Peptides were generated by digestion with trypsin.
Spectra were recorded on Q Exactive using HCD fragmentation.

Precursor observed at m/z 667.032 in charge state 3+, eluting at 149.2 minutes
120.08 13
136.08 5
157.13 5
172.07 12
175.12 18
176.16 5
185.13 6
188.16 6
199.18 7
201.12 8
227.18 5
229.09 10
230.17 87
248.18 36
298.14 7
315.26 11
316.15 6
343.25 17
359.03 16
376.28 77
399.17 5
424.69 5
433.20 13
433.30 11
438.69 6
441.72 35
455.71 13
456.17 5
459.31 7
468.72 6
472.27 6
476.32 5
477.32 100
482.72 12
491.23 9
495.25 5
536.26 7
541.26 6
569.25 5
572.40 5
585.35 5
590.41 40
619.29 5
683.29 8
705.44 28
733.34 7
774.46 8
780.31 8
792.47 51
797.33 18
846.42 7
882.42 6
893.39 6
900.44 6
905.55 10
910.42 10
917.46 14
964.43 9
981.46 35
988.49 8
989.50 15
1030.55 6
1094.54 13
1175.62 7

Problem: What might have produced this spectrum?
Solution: NGGLGHM[Oxidation]NIALLSDLTK[TMT6plex]
Confidence: 99%

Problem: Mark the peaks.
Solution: 477.32: y2; 230.17: intact tag; 376.28: y1; 792.47: y5; 590.41: y3; 981.46: b10; 705.44: y4; 797.33: b8; 917.46: b10-CH4SO; 455.71: b9^2+; 1094.54: b11; 172.07: b2; 482.72: b10-NH3^2+; 910.42: b9; 905.55: y6; 229.09: b3; 964.43: b10-NH3; 491.23: b10^2+; 774.46: y5-H2O; 780.31: b8-NH3; 201.12: int. LS; 683.29: b7; 199.18: int. LL-CO; 536.26: b6; 298.14: int. LSD-H2O; 846.42: b9-CH4SO; 459.31: y2-H2O; 733.34: b8-CH4SO; 1030.55: b11-CH4SO; 185.13: int. IA; 893.39: b9-NH3; 882.42: a9; 316.15: int. LSD; 157.13: int. IA-CO; 456.17: int. GHM[Oxidation]N; 619.29: b7-CH4SO; 399.17: b8^2+; 572.40: y3-H2O; 227.18: int. LL

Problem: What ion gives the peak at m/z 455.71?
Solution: m/z: 455.71 | Ion: b9^2+ | Description: the first 9 residues (NGGLGHMNI), charge 2+

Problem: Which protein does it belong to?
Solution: Thioredoxin-dependent peroxide reductase, mitochondrial (PRDX3, P30048), residues 150 to 166.

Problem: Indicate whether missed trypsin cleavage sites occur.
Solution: Zero missed sites.

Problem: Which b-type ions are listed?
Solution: b2, b3, b6, b7, b8, b9, b10 and b11.